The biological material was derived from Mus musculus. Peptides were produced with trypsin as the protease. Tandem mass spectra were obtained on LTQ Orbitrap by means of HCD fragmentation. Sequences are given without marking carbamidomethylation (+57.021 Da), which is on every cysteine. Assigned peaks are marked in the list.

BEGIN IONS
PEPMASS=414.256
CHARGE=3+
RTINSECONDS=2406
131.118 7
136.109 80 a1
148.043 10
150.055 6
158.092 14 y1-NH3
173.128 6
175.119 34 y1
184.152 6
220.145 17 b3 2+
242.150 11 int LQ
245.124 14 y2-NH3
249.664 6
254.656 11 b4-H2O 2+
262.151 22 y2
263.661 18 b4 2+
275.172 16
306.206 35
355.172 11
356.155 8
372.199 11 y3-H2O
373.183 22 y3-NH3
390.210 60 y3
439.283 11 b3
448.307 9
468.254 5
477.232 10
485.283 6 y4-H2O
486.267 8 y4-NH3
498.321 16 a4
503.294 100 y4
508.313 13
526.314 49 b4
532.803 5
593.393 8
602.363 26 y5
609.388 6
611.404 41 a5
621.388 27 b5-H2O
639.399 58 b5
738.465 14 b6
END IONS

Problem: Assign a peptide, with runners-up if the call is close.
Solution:
1. (me2+4)-MK(me2+4)DSLVLQSR	very likely